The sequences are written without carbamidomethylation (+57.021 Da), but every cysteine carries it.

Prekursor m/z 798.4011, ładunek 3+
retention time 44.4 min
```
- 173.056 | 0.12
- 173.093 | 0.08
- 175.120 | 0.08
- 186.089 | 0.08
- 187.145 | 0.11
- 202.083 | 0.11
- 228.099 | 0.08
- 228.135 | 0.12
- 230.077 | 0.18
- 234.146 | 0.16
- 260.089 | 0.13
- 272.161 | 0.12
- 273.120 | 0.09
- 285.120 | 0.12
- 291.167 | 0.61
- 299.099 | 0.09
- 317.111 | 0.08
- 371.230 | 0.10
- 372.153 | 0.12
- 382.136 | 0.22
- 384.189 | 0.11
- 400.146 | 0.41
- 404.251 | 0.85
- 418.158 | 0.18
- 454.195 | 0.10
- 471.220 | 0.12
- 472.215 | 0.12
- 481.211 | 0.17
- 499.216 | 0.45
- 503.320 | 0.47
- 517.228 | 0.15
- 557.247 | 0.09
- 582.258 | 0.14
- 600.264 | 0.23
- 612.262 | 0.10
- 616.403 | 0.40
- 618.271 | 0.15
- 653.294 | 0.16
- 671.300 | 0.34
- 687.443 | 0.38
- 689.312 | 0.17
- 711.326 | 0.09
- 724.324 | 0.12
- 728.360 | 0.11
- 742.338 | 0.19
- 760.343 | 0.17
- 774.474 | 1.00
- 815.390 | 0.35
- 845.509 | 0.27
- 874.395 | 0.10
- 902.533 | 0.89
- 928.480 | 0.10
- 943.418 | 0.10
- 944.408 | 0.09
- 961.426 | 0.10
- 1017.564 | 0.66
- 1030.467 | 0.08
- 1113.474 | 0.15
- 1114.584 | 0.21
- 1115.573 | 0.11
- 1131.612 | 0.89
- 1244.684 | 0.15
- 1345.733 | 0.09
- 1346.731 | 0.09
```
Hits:
1. DGSGTVTAANSSTLNDGASALVLGSK [0.99]
Theoretical neutral mass: 2392.1718 Da
Precursor error: +4.0 ppm
Share of listed intensity explained: 79%
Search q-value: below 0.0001
Protein's organism: Gibberella zeae
Fragment matches:
```
- 173.056 | 0.12 b2
- 173.093 | 0.08 internal-TA
- 175.120 | 0.08 n/a
- 186.089 | 0.08 internal-AN
- 187.145 | 0.11 n/a
- 202.083 | 0.11 internal-NS
- 228.099 | 0.08 n/a
- 228.135 | 0.12 internal-LN
- 230.077 | 0.18 internal-ND
- 234.146 | 0.16 y2
- 260.089 | 0.13 b3
- 272.161 | 0.12 internal-VTA
- 273.120 | 0.09 internal-ANS
- 285.120 | 0.12 n/a
- 291.167 | 0.61 y3
- 299.099 | 0.09 b4-H2O
- 317.111 | 0.08 b4
- 371.230 | 0.10 internal-SALV
- 372.153 | 0.12 n/a
- 382.136 | 0.22 n/a
- 384.189 | 0.11 n/a
- 400.146 | 0.41 b5-H2O
- 404.251 | 0.85 y4
- 418.158 | 0.18 b5
- 454.195 | 0.10 n/a
- 471.220 | 0.12 n/a
- 472.215 | 0.12 n/a
- 481.211 | 0.17 n/a
- 499.216 | 0.45 b6-H2O
- 503.320 | 0.47 y5
- 517.228 | 0.15 b6
- 557.247 | 0.09 n/a
- 582.258 | 0.14 n/a
- 600.264 | 0.23 b7-H2O
- 612.262 | 0.10 n/a
- 616.403 | 0.40 y6
- 618.271 | 0.15 b7
- 653.294 | 0.16 n/a
- 671.300 | 0.34 b8-H2O
- 687.443 | 0.38 y7
- 689.312 | 0.17 b8
- 711.326 | 0.09 n/a
- 724.324 | 0.12 n/a
- 728.360 | 0.11 n/a
- 742.338 | 0.19 b9-H2O
- 760.343 | 0.17 b9
- 774.474 | 1.00 y8
- 815.390 | 0.35 n/a
- 845.509 | 0.27 y9
- 874.395 | 0.10 b10
- 902.533 | 0.89 y10
- 928.480 | 0.10 n/a
- 943.418 | 0.10 b11-H2O
- 944.408 | 0.09 b11-NH3
- 961.426 | 0.10 b11
- 1017.564 | 0.66 y11
- 1030.467 | 0.08 n/a
- 1113.474 | 0.15 n/a
- 1114.584 | 0.21 y12-NH3
- 1115.573 | 0.11 n/a
- 1131.612 | 0.89 y12
- 1244.684 | 0.15 y13
- 1345.733 | 0.09 y14
- 1346.731 | 0.09 y14 M+1
```

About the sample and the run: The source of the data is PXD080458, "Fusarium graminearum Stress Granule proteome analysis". Organism(s): Fusarium graminearum. Enzyme used for proteolysis: trypsin. The measurements were made on Q Exactive.